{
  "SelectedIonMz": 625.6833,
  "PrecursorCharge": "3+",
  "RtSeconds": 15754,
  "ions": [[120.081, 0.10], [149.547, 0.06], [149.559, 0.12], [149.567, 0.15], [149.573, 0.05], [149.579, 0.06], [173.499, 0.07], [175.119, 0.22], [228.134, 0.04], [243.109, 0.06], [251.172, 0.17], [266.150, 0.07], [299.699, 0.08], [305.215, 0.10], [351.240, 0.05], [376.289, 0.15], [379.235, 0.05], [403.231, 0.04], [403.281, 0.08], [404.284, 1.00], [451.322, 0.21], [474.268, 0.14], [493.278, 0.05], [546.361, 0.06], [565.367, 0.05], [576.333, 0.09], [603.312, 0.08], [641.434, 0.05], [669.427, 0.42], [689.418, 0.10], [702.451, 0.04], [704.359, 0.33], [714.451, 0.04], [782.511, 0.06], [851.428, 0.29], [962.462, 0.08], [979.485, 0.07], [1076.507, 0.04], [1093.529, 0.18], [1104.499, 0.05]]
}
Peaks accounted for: y1 = 175.119 | y3 = 403.231 | y4 = 474.268 | y5 = 603.312 | y6 = 704.359 | y7 = 851.428 | y8 = 979.485 | y9 = 1093.529 | b1 = 404.284 | b4 = 669.427 | b5 = 782.511 | y8-NH3 = 962.462 | y9-NH3 = 1076.507 | a1 = 376.289 | a4 = 641.434 | int IN = 228.134 | int NQ = 243.109 | int PPA = 266.150 | int PPAI = 379.235 | int PPAIN = 493.278 | imm(F) = 120.081 | whole tag = 305.215
Assignment: [TMTpro]-VPPAINQFTQ[Deamidated]ALDR
Conf.: 99%
Other contenders: none
Chemical formula: C78[13C]7H136N20[15N]2O25
Precursor error: +3.1 ppm
Order not shown by the fragments: P2-A4, L12-D13

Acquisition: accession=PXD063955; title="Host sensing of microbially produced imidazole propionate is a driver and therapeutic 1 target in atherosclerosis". Sample species: Mus musculus. Peptides were produced with trypsin as the protease. Recorded with HCD fragmentation (instrument: Orbitrap Fusion).